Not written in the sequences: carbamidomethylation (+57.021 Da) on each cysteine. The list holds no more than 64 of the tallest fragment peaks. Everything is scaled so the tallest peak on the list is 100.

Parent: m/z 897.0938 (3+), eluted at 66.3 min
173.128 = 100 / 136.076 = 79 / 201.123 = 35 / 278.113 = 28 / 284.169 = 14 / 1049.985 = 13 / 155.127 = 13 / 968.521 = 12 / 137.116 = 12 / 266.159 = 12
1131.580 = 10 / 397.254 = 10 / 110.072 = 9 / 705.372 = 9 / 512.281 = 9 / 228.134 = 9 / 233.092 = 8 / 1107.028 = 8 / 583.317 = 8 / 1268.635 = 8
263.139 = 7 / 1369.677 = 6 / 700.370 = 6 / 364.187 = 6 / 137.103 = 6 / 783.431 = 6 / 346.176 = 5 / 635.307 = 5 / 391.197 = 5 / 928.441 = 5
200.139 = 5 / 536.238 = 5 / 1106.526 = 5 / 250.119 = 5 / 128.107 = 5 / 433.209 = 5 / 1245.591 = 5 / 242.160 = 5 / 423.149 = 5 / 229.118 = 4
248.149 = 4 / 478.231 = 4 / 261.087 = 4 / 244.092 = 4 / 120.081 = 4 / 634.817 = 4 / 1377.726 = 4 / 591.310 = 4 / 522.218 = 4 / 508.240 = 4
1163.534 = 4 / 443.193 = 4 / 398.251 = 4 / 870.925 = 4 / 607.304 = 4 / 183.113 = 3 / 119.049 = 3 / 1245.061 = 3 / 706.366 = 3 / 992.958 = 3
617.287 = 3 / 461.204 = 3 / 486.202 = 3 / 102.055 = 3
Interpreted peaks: E immonium (102.055), H immonium (110.072), Y immonium (136.076), y1-H2O (137.116), y1 (155.127), a2 (173.128), b2-H2O (183.113), internal-NL-CO (200.139), b2 (201.123), internal-NL (228.134), internal-DI (229.118), internal-NE (244.092), internal-YN-CO (250.119), y2-H2O (266.159), internal-YN (278.113), y2 (284.169), b3-H2O (346.176), b3 (364.187), internal-IYN (391.197), y3 (397.254), b4-NH3 (461.204), b4 (478.231), y4 (512.281), y5 (583.317), b5 (591.310), y11²⁺ (634.817), y7 (783.431), y15²⁺ (870.925), y16²⁺ (928.441), y9 (968.521), y17²⁺ (992.958), y18²⁺ (1049.985), y19²⁺ (1106.526), y19²⁺+i (1107.028), y10 (1131.580), y20²⁺ (1163.534), y21²⁺ (1245.061), y11 (1268.635), y12 (1369.677)
Suggested sequence: SIYNLNEDEELTHYGQSLADIEK[+8.0142] - 99%
PTMs: a heavy SILAC label on K23
Error: -1.9 ppm
Share of listed intensity explained: 80%
Cleavages seen: 17 of 22
Measured neutral mass: 2688.260 Da

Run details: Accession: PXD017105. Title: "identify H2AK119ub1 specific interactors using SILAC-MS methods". Species of origin: Homo sapiens. Experimental condition: strain: HEK293T; material: nuclear extract pull-down; extract: mononucleosome pull-down, in-gel digest; bait: H2AK119ub1 mononucleosome and unmodified H2A mononucleosome mixed. Peptides were produced with trypsin as the protease. Mass spectrometer Q Exactive, fragmentation HCD.